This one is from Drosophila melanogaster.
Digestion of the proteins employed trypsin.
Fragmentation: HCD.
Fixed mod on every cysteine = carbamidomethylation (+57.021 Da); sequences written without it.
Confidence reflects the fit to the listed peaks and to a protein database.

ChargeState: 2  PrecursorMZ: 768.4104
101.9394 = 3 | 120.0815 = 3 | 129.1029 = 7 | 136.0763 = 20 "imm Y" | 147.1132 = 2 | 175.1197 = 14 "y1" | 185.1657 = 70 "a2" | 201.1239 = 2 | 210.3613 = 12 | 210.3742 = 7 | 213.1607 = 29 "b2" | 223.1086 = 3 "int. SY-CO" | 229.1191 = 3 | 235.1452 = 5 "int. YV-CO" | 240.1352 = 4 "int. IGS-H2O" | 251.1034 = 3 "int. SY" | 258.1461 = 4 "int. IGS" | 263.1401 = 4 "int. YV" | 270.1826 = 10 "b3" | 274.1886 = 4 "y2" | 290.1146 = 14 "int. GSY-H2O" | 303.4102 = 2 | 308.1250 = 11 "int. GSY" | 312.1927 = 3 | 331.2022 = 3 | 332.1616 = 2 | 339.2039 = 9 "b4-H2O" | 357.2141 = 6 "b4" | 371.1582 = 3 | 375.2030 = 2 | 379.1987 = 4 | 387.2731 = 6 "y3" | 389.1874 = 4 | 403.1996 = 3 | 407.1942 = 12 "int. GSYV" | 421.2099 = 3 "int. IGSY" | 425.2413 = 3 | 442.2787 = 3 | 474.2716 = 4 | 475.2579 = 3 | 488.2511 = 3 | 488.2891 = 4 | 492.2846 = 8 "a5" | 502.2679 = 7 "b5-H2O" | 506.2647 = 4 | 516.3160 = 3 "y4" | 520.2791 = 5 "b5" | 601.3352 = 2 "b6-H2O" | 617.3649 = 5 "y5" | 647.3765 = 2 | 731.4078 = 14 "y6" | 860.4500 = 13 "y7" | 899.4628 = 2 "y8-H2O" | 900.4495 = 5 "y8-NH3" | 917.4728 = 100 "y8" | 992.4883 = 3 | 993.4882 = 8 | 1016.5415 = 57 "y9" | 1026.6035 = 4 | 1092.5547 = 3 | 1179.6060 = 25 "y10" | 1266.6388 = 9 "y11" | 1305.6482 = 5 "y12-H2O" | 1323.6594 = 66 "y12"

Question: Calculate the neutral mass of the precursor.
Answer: 1534.806 Da, from (m/z − 1.00728) × 2.

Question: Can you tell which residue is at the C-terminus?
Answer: Arginine, symbol R.

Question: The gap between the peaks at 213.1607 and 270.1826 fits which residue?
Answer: A residue mass of 57.0215, that of glycine (G), matches the observed gap of 57.0219.

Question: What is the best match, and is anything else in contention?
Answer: VIGSYVGENTELVR - firm

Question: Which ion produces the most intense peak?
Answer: m/z 917.4728 = y8; the last 8 residues (GENTELVR), charge 1+.

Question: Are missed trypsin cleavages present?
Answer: None were missed.

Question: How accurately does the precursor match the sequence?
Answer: The calculated value is m/z 768.4068, and the resulting error is +4.6 ppm.

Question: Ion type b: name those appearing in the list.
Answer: b2, b3, b4 and b5.